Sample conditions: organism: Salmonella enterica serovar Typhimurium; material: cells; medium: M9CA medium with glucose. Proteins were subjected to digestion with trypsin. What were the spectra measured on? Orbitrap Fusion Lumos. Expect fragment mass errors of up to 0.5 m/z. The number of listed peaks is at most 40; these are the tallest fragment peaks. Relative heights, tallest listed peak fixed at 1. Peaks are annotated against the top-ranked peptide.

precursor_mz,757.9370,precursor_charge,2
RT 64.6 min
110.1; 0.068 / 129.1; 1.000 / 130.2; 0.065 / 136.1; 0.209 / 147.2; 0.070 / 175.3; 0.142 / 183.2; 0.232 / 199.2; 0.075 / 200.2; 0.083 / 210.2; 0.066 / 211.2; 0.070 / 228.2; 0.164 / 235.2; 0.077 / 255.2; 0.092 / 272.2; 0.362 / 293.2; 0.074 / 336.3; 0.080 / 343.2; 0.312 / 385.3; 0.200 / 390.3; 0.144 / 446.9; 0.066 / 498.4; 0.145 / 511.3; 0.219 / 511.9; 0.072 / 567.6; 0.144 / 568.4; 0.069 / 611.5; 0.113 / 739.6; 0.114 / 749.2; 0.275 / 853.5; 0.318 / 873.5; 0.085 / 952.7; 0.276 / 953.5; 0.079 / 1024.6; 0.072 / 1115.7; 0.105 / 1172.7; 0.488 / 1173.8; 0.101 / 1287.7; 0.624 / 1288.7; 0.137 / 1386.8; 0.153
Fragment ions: imm(Y) = 136.1 | y(1)+ = 175.3 | a(2)+ = 200.2 | b(2)-H2O+ = 210.2 | b(2)-NH3+ = 211.2 | b(2)+ = 228.2 | y(2)-NH3+ = 255.2 | y(2)+ = 272.2 | b(3)+ = 343.2 | y(3)+ = 385.3 | y(4)+ = 498.4 | y(5)+ = 611.5 | y(6)+ = 739.6 | parent-H2O++ = 749.2 | y(7)+ = 853.5 | y(8)+ = 952.7 | y(8)+ isotope = 953.5 | y(9)+ = 1115.7 | y(10)+ = 1172.7 | y(10)+ isotope = 1173.8 | y(11)+ = 1287.7 | y(11)+ isotope = 1288.7 | y(12)+ = 1386.8
Shortlist:
  KVN(+0.98)GYVNQLLLPR: 99%
Molecular formula: C69H115N19O19; Precursor error: -1.5 ppm; Matched intensity: 64%; Cleavages seen: 12 of 12; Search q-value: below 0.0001; Observed mass: 1513.859 Da; Order not shown by the fragments: none